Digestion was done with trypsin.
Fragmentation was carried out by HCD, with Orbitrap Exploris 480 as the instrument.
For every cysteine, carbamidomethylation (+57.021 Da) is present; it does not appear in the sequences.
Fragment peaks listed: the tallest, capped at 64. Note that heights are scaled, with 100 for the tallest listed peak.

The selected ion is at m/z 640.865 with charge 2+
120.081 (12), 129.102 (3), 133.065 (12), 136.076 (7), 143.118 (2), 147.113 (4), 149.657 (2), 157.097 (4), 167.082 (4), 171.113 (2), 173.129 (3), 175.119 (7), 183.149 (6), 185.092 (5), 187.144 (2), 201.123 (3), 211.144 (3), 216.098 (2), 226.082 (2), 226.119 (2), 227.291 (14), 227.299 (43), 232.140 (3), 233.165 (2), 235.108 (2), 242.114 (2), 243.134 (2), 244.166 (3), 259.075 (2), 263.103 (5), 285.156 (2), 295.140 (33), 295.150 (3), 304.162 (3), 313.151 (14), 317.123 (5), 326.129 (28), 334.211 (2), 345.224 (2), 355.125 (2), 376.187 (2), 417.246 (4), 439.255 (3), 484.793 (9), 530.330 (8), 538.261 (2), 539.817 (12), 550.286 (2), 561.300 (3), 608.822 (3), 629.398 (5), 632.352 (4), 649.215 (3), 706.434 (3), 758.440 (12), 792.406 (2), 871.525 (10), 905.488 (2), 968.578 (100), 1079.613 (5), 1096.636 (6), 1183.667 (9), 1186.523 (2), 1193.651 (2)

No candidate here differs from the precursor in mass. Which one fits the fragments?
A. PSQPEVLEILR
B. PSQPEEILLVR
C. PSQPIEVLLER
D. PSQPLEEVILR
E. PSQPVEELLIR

Answer C: PSQPIEVLLER. Series b and y, matched ions: 9 for A, 8 for B, 13 for C, 10 for D and 8 for E.

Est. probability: 99%
Fragment matches:
  157.097 a2
  167.082 b2-H2O
  175.119 y1
  183.149 int PI-CO
  185.092 b2
  211.144 int PI
  216.098 int SQ
  226.119 int QP
  243.134 int IE
  285.156 a3
  295.140 b3-H2O
  304.162 y2
  313.151 b3
  417.246 y3
  439.255 int PIEV
  484.793 y8++
  530.330 y4
  539.817 y9-H2O++
  629.398 y5
  632.352 precursor-NH3++
  758.440 y6
  871.525 y7
  968.578 y8
  1079.613 y9-NH3
  1096.636 y9
  1183.667 y10